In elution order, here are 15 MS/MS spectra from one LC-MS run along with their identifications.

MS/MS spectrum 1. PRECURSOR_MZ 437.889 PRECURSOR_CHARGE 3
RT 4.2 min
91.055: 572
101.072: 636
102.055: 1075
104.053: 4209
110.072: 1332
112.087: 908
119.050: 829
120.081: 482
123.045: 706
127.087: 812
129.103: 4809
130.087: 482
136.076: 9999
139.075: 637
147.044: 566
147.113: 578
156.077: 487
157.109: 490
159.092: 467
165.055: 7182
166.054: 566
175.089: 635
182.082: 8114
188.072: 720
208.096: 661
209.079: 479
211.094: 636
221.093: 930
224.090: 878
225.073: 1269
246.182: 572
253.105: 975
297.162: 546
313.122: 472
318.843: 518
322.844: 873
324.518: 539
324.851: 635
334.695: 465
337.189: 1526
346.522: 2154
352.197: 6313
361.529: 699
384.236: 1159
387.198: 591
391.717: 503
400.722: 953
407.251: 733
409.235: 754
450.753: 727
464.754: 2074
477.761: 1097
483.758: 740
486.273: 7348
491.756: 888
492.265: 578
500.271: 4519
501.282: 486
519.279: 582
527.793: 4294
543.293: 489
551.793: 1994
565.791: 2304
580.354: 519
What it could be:
1. RTERKEQAMY (prob. 0.99)
Mods: none
Matched intensity: 37%
Fragment annotation:
mz,ion
101.07,imm Q
102.06,imm E
104.05,imm M
112.09,imm R-NH3
136.08,imm Y
182.08,y1
313.12,y2
387.20,b3
391.72,b6-H2O(2+)
400.72,b6(2+)
464.75,b7(2+)
491.76,b8-NH3(2+)
500.27,b8(2+)
543.29,internal ERKE
565.79,b9(2+)

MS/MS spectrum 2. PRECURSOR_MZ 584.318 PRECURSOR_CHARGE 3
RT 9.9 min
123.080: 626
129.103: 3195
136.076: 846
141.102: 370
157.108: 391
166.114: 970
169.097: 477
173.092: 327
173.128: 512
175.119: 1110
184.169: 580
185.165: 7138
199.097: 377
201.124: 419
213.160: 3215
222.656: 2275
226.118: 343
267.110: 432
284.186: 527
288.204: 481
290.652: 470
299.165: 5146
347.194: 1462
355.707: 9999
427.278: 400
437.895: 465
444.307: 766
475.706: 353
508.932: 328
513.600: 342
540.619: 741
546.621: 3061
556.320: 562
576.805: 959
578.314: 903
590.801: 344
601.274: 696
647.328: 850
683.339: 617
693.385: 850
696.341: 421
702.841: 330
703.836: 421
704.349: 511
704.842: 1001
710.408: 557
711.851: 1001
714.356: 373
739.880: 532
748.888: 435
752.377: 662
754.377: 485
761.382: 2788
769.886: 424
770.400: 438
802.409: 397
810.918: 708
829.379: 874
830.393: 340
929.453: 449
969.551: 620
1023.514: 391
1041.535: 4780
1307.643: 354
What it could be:
1. LVVENRGSADHERRL (prob. 0.90)
Mods: none
Matched intensity: 59%
Fragment annotation:
mz,ion
185.17,a2
213.16,b2
222.66,y3(2+)
267.11,internal HE
288.20,y2
347.19,y5-NH3(2+)
355.71,y5(2+)
427.28,y3-NH3
444.31,y3
513.60,y13(3+)
546.62,y14(3+)
556.32,y4-NH3
578.31,p-H2O(3+)
647.33,y11-NH3(2+)
693.39,y5-NH3
710.41,y5
711.85,y12-NH3(2+)
761.38,y13-NH3(2+)
810.92,y14-NH3(2+)
1041.54,b10
1307.64,b12

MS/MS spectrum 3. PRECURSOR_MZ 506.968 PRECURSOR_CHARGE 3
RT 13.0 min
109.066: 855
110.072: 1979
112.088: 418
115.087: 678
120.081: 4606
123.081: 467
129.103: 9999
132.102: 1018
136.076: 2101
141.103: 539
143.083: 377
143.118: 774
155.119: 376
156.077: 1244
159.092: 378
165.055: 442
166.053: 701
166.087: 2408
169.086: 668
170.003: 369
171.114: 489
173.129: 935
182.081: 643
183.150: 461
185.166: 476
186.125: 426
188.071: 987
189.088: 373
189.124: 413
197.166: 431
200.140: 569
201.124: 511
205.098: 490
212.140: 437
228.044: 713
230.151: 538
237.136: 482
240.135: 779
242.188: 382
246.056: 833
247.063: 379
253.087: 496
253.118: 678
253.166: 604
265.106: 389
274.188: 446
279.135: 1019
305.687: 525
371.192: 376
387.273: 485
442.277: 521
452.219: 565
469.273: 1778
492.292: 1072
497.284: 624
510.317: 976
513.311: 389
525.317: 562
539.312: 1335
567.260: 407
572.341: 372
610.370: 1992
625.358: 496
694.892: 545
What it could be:
1. IRTRPPSTPAPRGL (prob. 0.99)
Mods: none
Matched intensity: 20%
Fragment annotation:
mz,ion
112.09,imm R-NH3
132.10,y1
171.11,y2-H2O
186.13,b3(2+)
189.12,y2
253.17,b2-NH3
305.69,y6(2+)
442.28,y4
469.27,y13(3+)
510.32,b4-NH3
513.31,y5
539.31,b10(2+)
610.37,y6
625.36,y12(2+)
694.89,y13-NH3(2+)

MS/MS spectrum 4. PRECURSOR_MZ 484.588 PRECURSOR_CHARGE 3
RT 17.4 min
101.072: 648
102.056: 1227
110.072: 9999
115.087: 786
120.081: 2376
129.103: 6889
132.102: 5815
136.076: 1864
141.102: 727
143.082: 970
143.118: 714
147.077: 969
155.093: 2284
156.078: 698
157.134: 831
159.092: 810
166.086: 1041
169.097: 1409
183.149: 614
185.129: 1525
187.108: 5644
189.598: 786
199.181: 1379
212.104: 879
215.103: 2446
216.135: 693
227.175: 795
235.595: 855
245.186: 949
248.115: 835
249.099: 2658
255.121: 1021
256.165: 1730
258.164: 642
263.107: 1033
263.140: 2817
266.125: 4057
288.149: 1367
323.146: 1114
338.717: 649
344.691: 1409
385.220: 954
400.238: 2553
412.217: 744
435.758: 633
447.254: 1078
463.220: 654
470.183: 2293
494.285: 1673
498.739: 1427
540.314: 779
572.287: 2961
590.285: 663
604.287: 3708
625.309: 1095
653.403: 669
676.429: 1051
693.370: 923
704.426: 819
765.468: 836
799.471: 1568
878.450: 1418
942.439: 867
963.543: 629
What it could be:
1. HQGM(ox)LGERAPNLL (prob. 0.99)
Mods: oxidation on M4
Matched intensity: 35%
Fragment annotation:
mz,ion
101.07,imm Q
102.06,imm E
110.07,imm H
132.10,y1
227.18,y2-H2O
235.60,b4(2+)
245.19,y2
248.12,b2-H2O
249.10,b2-NH3
266.13,b2
323.15,b3
463.22,b8(2+)
470.18,b4
498.74,b9(2+)
604.29,b11(2+)

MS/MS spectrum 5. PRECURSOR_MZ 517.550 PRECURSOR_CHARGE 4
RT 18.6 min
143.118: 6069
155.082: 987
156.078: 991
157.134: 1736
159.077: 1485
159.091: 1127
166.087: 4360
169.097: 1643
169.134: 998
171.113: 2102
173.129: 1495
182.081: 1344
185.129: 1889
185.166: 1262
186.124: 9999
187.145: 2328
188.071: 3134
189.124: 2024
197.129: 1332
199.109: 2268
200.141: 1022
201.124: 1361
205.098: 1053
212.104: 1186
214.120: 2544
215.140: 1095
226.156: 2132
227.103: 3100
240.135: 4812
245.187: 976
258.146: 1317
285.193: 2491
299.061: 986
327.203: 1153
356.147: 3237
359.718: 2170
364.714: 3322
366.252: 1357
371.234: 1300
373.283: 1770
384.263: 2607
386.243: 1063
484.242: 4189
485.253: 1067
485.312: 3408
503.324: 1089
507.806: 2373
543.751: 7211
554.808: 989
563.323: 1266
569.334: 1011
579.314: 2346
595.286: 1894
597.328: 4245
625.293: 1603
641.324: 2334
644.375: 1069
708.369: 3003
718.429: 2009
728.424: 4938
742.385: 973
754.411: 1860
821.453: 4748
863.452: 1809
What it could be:
1. VGKVTPKGETQLTPEEKLL (prob. 0.90)
Mods: none
Matched intensity: 17%
Fragment annotation:
mz,ion
187.15,y3(2+)
245.19,y2
285.19,b3
364.71,y6(2+)
366.25,b4-H2O
373.28,y3
384.26,b4
485.31,b5
554.81,b11-NH3(2+)
563.32,b11(2+)
728.42,y6

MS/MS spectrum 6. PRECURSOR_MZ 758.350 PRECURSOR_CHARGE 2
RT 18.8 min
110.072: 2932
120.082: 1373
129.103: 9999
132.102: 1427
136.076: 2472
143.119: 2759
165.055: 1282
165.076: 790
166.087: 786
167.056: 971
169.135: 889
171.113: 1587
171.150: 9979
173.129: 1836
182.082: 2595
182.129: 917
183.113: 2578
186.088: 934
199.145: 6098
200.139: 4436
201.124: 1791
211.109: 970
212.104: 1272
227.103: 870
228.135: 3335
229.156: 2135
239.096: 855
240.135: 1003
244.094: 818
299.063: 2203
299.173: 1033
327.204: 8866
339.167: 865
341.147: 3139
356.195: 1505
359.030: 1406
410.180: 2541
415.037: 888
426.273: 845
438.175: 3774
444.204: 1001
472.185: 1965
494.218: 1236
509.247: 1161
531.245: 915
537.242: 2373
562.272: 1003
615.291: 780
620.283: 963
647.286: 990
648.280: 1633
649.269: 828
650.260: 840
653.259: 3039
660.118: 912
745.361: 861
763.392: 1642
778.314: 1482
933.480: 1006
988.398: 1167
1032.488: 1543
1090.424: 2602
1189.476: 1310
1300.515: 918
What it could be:
1. VVQVGADGHPNEMY (prob. 0.90)
Mods: none
Matched intensity: 40%
Fragment annotation:
mz,ion
110.07,imm H
136.08,imm Y
171.15,a2
182.08,y1
199.15,b2
228.14,internal VGA
244.09,internal GAD
327.20,b3
341.15,internal PNE
356.20,internal QVGA
426.27,b4
472.19,internal PNEM
653.26,y5
1090.42,y10
1300.52,y12-NH3

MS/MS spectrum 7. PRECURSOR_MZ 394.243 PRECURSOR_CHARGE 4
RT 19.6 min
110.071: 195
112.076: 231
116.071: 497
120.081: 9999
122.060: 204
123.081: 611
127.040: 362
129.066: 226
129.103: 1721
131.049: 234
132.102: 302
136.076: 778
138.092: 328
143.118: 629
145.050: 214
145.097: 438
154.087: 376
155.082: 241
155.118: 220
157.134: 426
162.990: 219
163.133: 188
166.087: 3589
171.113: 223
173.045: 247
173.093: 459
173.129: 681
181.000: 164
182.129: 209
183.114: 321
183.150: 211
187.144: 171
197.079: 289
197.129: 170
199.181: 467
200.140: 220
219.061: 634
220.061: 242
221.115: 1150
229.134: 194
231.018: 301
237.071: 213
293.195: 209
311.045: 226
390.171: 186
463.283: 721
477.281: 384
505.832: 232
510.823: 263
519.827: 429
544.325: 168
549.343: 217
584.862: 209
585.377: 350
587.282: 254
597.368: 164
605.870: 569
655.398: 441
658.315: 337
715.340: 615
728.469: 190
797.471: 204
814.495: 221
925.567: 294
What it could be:
1. LADRAKAAKITAVVF (prob. 0.90)
Mods: none
Matched intensity: 54%
Fragment annotation:
mz,ion
120.08,imm F
143.12,internal AV-CO
145.10,internal TA-CO
155.08,internal TA-H2O
157.13,a2
166.09,y1
171.11,internal AV
173.09,internal TA
200.14,internal AK
463.28,b9(2+)
510.82,b10-H2O(2+)
519.83,b10(2+)
597.37,b12-NH3(2+)
605.87,b12(2+)
655.40,b6
797.47,b8
925.57,b9

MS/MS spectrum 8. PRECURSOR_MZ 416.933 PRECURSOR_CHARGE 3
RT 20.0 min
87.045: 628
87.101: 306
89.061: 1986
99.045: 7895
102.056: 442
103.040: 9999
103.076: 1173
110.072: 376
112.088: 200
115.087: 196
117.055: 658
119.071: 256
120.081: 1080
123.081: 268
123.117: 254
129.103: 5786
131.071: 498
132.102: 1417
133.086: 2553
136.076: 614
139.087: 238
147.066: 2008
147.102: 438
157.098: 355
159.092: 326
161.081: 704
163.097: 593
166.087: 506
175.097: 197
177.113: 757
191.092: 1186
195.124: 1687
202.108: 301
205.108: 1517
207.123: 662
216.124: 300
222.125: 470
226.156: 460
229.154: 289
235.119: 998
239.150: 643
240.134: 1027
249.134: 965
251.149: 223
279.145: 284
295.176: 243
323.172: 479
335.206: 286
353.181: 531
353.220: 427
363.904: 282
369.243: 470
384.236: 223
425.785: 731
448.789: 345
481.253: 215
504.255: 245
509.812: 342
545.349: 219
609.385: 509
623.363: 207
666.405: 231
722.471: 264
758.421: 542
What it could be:
1. (pyro)-QKLGGRIPKGVL (prob. 0.90)
Mods: cyclisation to pyroglutamate on the N-terminus
Matched intensity: 9%
Fragment annotation:
mz,ion
112.09,imm R-NH3
132.10,y1
177.11,b3(2+)
222.13,b2-H2O
240.13,b2
335.21,b3-H2O
353.22,b3
448.79,y9(2+)
509.81,b10(2+)
623.36,b6

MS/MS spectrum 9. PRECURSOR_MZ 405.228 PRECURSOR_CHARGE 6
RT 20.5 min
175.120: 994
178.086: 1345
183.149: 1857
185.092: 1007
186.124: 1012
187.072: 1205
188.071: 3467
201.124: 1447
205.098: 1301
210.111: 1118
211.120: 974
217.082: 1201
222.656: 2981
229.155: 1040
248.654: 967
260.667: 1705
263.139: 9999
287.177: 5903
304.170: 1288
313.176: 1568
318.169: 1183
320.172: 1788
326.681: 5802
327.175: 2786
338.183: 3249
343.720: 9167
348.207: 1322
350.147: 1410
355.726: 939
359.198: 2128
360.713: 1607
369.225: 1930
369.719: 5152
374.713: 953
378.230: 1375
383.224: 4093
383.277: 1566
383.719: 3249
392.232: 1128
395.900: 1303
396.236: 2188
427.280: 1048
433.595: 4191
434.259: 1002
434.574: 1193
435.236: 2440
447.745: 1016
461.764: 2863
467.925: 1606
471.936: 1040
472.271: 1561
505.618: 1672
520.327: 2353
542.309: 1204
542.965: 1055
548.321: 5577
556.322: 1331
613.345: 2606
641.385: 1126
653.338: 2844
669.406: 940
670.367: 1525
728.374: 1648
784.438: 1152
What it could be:
1. QKRAGELETDAARAKDLERRL (prob. 0.90)
Mods: none
Matched intensity: 40%
Fragment annotation:
mz,ion
222.66,y3(2+)
287.18,y4(2+)
326.68,b6-H2O(2+)
327.18,b6-NH3(2+)
343.72,y5(2+)
383.22,b7-H2O(2+)
383.72,b7-NH3(2+)
392.23,b7(2+)
396.24,b3-NH3
427.28,y3-NH3
433.60,y11(3+)
447.75,b8-H2O(2+)
471.94,y12(3+)
472.27,y12(3+) 13C
505.62,y13(3+)
556.32,y4-NH3
653.34,b6-NH3
669.41,y5-NH3
670.37,b6
784.44,y6-NH3

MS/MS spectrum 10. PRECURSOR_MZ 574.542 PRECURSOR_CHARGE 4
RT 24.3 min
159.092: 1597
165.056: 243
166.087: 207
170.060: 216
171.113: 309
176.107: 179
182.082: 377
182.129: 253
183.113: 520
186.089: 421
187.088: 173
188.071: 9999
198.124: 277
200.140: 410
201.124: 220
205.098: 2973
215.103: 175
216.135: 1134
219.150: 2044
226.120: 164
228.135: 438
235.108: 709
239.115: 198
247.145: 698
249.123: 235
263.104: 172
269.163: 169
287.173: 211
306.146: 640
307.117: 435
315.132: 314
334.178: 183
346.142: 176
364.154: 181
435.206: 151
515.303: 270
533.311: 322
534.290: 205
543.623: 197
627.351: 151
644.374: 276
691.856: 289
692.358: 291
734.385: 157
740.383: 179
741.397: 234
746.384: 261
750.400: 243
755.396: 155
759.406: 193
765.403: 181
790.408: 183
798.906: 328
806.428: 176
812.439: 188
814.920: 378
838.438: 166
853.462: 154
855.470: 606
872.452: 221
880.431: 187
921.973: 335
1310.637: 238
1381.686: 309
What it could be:
1. VFSKASNTKTHIGQEVDFTW (prob. 0.90)
Mods: none
Matched intensity: 34%
Fragment annotation:
mz,ion
159.09,imm W
187.09,y1-H2O
205.10,y1
219.15,a2
247.15,b2
269.16,internal SKA-H2O
287.17,internal SKA
306.15,y2
315.13,internal GQE
334.18,b3
346.14,internal DFT-H2O
364.15,internal DFT
435.21,y3-H2O
515.30,b5-H2O
533.31,b5
543.62,b15(3+)
734.39,b7
741.40,b14-H2O(2+)
750.40,b14(2+)
814.92,b15(2+)
921.97,b17(2+)

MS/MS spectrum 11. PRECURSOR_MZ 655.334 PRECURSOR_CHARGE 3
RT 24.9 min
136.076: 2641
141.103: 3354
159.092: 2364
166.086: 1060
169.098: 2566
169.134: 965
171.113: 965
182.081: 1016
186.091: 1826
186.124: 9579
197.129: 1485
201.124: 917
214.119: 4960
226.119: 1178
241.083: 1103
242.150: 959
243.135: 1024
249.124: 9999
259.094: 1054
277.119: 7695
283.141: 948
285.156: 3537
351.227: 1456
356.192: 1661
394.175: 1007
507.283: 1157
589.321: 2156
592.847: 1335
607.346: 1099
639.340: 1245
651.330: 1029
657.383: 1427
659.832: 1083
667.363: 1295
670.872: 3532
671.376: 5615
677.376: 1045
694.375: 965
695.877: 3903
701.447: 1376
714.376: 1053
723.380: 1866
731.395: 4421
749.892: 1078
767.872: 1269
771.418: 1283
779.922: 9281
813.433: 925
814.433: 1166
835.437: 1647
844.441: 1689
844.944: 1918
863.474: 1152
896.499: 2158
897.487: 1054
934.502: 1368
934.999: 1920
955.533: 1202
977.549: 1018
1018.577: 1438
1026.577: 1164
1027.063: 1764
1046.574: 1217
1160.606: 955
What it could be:
1. FEEPAGGVTYPDRIGRSL (prob. 0.90)
Mods: none
Matched intensity: 47%
Fragment annotation:
mz,ion
136.08,imm Y
201.12,y2-H2O
214.12,internal GGV
226.12,internal PAG
249.12,a2
277.12,b2
283.14,internal PAGG
285.16,internal AGGV
351.23,y6(2+)
589.32,y10(2+)
667.36,y12(2+)
695.88,y13(2+)
701.45,y6
731.40,y14(2+)
779.92,y15(2+)
835.44,y16-H2O(2+)
844.44,y16(2+)
844.94,y16(2+) 13C
896.50,y8-NH3
1160.61,y10-NH3

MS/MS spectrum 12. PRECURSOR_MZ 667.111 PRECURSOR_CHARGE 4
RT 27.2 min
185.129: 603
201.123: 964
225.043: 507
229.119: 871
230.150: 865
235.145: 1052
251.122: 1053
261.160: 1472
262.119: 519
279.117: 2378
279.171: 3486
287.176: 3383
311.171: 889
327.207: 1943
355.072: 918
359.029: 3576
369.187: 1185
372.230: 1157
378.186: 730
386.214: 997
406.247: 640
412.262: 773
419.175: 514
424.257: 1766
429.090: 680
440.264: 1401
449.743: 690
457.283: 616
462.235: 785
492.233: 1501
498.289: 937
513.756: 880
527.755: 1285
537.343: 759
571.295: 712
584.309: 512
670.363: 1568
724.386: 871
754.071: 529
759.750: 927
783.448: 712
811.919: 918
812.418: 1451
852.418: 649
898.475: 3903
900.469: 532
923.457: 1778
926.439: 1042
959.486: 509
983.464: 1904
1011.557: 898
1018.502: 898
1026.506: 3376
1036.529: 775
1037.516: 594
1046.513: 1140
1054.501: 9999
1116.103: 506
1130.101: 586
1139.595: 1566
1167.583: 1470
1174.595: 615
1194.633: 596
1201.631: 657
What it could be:
1. GNRTAAVIDITTKSGTRPGFGSAQIF (prob. 0.90)
Mods: none
Matched intensity: 19%
Fragment annotation:
mz,ion
261.16,y2-H2O
279.17,y2
449.74,b9(2+)
571.30,b6
670.36,b7
783.45,b8
898.48,b9
923.46,y9
1011.56,b10
1130.10,b23(2+)
Another precursor seems to contribute: MPLRPESDGALF (2+, m/z 666.84): b4 498.29, b6 724.39, b8 926.44, b9 983.46, b10 1054.50, b11 1167.58

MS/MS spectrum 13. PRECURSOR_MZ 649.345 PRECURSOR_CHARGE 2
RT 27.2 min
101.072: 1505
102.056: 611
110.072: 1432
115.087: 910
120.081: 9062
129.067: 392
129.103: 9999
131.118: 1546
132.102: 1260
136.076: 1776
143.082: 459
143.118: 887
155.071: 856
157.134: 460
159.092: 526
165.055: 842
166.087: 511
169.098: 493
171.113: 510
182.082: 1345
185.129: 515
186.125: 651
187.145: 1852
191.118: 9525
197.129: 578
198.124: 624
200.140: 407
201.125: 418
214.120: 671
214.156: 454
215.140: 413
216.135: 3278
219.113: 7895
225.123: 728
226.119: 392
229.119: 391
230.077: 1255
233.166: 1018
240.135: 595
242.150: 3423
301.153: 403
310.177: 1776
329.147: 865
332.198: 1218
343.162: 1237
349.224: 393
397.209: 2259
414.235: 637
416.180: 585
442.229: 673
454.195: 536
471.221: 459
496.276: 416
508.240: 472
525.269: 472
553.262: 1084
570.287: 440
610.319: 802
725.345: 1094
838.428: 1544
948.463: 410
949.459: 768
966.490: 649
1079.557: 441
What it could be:
1. AFLQIDNVSKY (prob. 0.99)
Mods: none
Matched intensity: 63%
Fragment annotation:
mz,ion
101.07,imm Q
120.08,imm F
136.08,imm Y
182.08,y1
186.13,internal NV-CO
191.12,a2
198.12,internal SK-H2O
201.13,internal ID-CO
214.12,internal NV
214.16,internal LQ-CO
216.14,internal SK
219.11,b2
229.12,internal ID
230.08,internal DN
242.15,internal LQ
301.15,internal NVS
310.18,y2
329.15,internal DNV
332.20,b3
343.16,internal IDN
397.21,y3
416.18,internal DNVS
442.23,internal IDNV
471.22,internal QIDN
496.28,y4
610.32,y5
725.35,y6
838.43,y7
949.46,y8-NH3
966.49,y8

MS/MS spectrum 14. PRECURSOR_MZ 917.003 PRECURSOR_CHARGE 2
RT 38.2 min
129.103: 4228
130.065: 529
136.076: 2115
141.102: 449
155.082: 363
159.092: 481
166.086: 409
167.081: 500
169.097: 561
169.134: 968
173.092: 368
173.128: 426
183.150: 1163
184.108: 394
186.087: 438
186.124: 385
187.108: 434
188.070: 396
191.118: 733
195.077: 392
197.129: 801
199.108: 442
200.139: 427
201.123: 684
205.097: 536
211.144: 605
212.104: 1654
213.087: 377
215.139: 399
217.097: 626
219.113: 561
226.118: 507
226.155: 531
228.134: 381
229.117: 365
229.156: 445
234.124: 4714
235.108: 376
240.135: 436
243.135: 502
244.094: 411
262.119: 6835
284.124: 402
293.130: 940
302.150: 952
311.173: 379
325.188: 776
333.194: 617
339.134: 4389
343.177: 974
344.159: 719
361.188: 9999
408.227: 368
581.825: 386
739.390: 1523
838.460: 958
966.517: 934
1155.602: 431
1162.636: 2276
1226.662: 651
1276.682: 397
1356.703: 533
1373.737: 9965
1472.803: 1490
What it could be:
1. NFVVPNPVQVGVRNFF (prob. 0.90)
Mods: none
Matched intensity: 62%
Fragment annotation:
mz,ion
166.09,y1
169.13,internal VP-CO
184.11,internal PN-CO
197.13,internal VP
200.14,internal VQ-CO
212.10,internal PN
228.13,internal VQ
234.12,a2
262.12,b2
311.17,internal VPN
325.19,internal PVQ
333.19,a3
343.18,b3-H2O
344.16,b3-NH3
361.19,b3
408.23,internal VPNP
581.83,y10(2+)
739.39,y6
838.46,y7
966.52,y8
1162.64,y10
1276.68,y11
1356.70,y12-NH3
1373.74,y12
1472.80,y13

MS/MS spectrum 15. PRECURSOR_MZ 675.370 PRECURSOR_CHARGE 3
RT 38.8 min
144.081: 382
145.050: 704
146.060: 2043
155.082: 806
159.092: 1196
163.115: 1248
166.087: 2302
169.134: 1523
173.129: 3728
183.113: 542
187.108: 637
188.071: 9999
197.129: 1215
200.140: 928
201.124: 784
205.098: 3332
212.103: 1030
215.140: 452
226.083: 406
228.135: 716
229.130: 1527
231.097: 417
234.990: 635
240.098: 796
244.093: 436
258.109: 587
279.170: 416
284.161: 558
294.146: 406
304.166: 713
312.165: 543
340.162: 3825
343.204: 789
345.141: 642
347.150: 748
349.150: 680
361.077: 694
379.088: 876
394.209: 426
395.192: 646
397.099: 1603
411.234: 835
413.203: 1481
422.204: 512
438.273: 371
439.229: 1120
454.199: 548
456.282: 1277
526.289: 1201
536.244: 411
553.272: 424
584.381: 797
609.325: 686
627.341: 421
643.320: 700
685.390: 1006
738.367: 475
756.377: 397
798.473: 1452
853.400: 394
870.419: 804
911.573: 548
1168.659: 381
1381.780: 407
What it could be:
1. DVKITQLIEQVNPGGQVW (prob. 0.99)
Mods: none
Matched intensity: 17%
Fragment annotation:
mz,ion
159.09,imm W
187.11,a2
205.10,y1
279.17,b5(2+)
304.17,y2
438.27,b4-H2O
456.28,b4
643.32,y6
685.39,b6
798.47,b7
1168.66,b10
1381.78,b12

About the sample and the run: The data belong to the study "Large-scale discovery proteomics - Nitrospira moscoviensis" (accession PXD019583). The biological material was derived from Nitrospira moscoviensis. Recorded for this sample: strain: M-1; genome: NZ_CP011801.1; material: cells; medium: NOB mineral salts medium with nitrite; setting: membrane bioreactor, steady state; extract: membrane protein fraction (DDM solubilised). Digestion: chymotrypsin. Data acquired on Q Exactive.